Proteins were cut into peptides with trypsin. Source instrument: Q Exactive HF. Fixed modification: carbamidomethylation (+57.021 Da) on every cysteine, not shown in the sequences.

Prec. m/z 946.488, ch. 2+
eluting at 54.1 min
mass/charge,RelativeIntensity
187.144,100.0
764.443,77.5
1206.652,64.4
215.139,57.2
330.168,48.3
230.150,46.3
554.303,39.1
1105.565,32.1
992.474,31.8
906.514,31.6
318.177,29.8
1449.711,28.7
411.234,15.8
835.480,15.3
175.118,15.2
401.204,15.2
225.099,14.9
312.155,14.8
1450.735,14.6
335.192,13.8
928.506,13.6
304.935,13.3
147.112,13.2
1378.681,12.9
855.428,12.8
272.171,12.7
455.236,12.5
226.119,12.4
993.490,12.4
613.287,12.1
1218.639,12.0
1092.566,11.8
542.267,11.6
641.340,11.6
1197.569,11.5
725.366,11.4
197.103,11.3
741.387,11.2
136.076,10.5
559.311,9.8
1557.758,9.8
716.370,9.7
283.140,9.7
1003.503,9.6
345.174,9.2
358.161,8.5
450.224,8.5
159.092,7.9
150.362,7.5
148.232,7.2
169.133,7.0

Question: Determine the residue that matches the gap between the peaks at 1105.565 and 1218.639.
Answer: The distance between the peaks is 113.074, which fits the residue mass of leucine or isoleucine (L/I), 113.084.

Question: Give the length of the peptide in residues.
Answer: A total of 16 residues.

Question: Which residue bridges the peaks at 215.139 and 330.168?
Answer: With a residue mass of 115.027, aspartate (D) matches the gap of 115.029.

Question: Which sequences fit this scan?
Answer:
1. ITDIACLLHNKYDSTK - 99%

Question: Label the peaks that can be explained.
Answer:
136.076  Y immonium
147.112  y1
187.144  a2
215.139  b2
230.150  y2-H2O
312.155  b3-H2O
330.168  b3
335.192  y3
401.204  internal TDIA
450.224  y4
613.287  y5
716.370  y12-H2O 2+
725.366  y12 2+
741.387  y6
855.428  y7
992.474  y8
1105.565  y9
1218.639  y10
1378.681  y11
1449.711  y12
1557.758  b13

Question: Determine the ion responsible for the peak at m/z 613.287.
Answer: What appears at m/z 613.287 is y5, namely the last 5 residues (YDSTK), charge 1+.

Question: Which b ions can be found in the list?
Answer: b2, b3 and b13.